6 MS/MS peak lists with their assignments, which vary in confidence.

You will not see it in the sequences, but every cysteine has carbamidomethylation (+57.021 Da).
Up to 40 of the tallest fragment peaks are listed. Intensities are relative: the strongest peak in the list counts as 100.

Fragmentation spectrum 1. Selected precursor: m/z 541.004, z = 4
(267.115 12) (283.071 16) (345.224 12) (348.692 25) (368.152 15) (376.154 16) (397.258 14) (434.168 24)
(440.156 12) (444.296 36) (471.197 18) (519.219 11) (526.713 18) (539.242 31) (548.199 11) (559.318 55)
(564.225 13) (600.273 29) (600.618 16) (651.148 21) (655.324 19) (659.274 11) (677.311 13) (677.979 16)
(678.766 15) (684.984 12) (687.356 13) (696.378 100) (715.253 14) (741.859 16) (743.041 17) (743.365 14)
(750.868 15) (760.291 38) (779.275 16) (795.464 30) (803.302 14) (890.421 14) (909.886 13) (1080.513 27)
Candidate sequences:
1) ISYCHETMTGWVHDVLGR, high, 90%
PTMs: only the fixed ones | Molecular formula: C94H141N27O28S2 | Protein's organism: Mus musculus | Cleavage: one end was not made by the enzyme
Assigned peaks:
m/z 345.224: y3
m/z 444.296: y4
m/z 559.318: y5
m/z 696.378: y6
m/z 348.692: y6++
m/z 750.868: y13++
m/z 741.859: y13-H2O++

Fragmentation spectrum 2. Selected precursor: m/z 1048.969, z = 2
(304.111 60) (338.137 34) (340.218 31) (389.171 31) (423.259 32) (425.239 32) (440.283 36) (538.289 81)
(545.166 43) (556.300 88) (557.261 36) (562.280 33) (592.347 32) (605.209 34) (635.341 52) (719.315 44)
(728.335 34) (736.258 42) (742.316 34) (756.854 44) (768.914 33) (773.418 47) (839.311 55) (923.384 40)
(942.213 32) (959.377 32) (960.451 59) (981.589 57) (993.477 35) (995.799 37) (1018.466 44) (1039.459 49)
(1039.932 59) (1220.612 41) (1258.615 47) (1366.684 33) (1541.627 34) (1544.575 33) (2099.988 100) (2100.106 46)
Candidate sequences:
1) (+26)-LLSESPFSCDELTESDNK, very low, 35%
Assigned peaks:
m/z 1541.627: y13
m/z 340.218: b3
m/z 556.300: b5
m/z 538.289: b5-H2O
m/z 635.341: b6-H2O

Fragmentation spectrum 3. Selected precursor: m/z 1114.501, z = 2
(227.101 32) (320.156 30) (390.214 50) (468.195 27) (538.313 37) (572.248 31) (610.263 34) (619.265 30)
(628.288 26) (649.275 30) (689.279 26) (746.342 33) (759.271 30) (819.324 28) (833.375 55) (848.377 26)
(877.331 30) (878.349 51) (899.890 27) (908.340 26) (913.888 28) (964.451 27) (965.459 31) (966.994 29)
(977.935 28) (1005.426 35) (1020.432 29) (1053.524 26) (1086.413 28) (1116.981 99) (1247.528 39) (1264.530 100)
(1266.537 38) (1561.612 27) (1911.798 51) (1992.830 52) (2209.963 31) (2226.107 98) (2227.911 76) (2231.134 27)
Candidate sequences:
1) GSETSHCFTGLSPEAEYGVTV, low, 60%
Assigned peaks:
m/z 964.451: y9
m/z 977.935: y18++
m/z 759.271: b7
m/z 1264.530: b12
m/z 1005.426: b19++
m/z 965.459: y9 13C

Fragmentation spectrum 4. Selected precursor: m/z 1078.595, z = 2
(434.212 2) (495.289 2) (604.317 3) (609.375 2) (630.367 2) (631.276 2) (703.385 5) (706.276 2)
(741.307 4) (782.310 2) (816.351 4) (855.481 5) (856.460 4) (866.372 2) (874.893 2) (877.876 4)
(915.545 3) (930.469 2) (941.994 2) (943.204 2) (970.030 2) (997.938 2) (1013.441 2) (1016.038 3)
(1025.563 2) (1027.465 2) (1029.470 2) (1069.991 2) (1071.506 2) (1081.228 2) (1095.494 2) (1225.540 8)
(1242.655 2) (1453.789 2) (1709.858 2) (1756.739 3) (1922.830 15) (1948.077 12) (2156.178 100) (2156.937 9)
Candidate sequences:
1) AHPQGLVLVTDAVPALGLGN(deam)GR, low, 60%
Assigned peaks:
m/z 1025.563: y11
m/z 1453.789: y15
m/z 1948.077: y20
m/z 434.212: b4
m/z 604.317: b6
m/z 703.385: b7
m/z 915.545: b9
m/z 2156.178: precursor

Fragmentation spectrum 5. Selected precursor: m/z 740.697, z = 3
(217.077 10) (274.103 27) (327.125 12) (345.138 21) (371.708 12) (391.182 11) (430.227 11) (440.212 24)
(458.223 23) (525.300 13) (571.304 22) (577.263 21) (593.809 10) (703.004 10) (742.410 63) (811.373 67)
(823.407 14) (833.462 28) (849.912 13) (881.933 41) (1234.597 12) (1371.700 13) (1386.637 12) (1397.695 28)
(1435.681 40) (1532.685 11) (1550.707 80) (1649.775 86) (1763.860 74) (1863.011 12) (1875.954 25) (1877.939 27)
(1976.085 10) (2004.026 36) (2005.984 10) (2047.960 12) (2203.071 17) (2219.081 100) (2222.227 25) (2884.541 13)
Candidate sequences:
1) TDGALLVN(deam)AMFFKPHWDEK, high, 95%
PTMs: deamidation on N8 | Molecular formula: C103H150N24O29S | Protein's organism: Mus musculus
Assigned peaks:
m/z 391.182: y3
m/z 577.263: y4
m/z 811.373: y6
m/z 1435.681: y11
m/z 1550.707: y12
m/z 1649.775: y13
m/z 881.933: y14++
m/z 1875.954: y15
m/z 274.103: b3
m/z 345.138: b4
m/z 458.223: b5
m/z 571.304: b6
m/z 1532.685: y12-H2O
m/z 327.125: b4-H2O
m/z 440.212: b5-H2O
m/z 430.227: a5

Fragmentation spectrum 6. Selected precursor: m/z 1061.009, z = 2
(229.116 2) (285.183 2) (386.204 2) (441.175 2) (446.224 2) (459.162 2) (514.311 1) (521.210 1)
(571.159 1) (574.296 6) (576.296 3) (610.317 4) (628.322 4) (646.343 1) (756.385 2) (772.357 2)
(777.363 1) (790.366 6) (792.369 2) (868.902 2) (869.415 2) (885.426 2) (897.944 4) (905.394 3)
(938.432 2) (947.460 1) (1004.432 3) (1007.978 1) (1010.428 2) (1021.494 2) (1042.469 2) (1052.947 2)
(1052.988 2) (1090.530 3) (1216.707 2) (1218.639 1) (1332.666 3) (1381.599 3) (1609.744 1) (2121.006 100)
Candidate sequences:
1) VEVGKDQEFAIDTN(deam)GAGGQGK, high, 90%
PTMs: deamidation on N14 | Molecular formula: C89H141N25O35 | Protein's organism: Mus musculus
Assigned peaks:
m/z 574.296: y7
m/z 790.366: y9
m/z 905.394: y10
m/z 868.902: y17++
m/z 229.116: b2
m/z 628.322: b6
m/z 756.385: b7
m/z 885.426: b8
m/z 772.357: y9-H2O
m/z 938.432: y19-NH3++
m/z 610.317: b6-H2O
m/z 2121.006: precursor

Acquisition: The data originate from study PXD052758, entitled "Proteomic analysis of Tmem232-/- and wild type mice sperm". Sample species: Mus musculus. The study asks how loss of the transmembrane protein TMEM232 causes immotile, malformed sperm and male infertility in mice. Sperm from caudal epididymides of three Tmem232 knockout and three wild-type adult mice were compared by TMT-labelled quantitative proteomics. Enzyme: trypsin. Analysis was carried out on timsTOF Pro. Multiply charged fragments may be listed at their singly charged m/z, since the data were charge-deconvoluted.